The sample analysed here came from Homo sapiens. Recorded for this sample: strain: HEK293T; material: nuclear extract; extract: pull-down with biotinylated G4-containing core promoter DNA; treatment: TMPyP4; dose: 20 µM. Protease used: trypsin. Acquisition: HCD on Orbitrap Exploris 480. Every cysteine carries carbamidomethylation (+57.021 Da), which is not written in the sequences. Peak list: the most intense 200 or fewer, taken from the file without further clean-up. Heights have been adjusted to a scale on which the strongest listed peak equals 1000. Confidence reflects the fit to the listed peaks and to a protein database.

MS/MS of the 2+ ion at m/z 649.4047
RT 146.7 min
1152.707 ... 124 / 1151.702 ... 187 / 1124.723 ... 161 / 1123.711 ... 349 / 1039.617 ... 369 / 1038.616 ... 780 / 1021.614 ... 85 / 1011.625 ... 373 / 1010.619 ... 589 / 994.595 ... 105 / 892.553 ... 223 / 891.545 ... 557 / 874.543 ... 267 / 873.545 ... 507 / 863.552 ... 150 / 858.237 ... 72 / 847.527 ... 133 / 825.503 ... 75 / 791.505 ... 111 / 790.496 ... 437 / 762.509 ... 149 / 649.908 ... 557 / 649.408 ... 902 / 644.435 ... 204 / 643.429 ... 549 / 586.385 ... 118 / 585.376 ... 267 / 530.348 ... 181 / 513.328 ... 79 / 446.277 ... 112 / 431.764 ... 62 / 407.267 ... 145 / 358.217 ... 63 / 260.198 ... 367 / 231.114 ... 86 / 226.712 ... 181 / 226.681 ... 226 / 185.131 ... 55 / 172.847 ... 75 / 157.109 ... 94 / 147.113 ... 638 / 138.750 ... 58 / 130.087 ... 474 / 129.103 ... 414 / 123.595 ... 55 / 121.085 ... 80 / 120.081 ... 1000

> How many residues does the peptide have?
It contains 10 residues.

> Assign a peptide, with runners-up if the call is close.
{"RFLLLFTFLK": "99%"}

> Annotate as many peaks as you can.
120.08 is imm(F) | 649.41 is prec^2 | 1038.62 is b8 | 147.11 is y1 | 1010.62 is a8 | 891.55 is b7 | 649.91 is prec^2 13C | 643.43 is b5 | 873.55 is b7-H2O | 130.09 is y1-NH3 | 790.50 is b6 | 129.10 is y1-H2O | 1011.63 is a8 13C | 1039.62 is b8 13C | 260.20 is y2 | 1123.71 is a9 | 874.54 is b7-H2O 13C | 892.55 is b7 13C | 644.44 is b5 13C | 1151.70 is b9 | 530.35 is b4 | 1124.72 is a9 13C | 863.55 is y7-H2O | 762.51 is a6 | 407.27 is y3 | 1152.71 is b9 13C | 446.28 is b7^2 | 791.51 is b6 13C | 121.09 is imm(F) 13C

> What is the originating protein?
ATP-dependent RNA helicase DDX18 (DDX18, Q9NVP1), residues 412 to 421.

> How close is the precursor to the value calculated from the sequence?
The expected m/z is 649.4052, making the error -0.7 ppm.

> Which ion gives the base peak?
The signal at m/z 120.081 corresponds to imm(F), namely the immonium ion of phenylalanine.

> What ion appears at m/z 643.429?
At m/z 643.429 the ion is b5, which denotes the first 5 residues (RFLLL), charge 1+.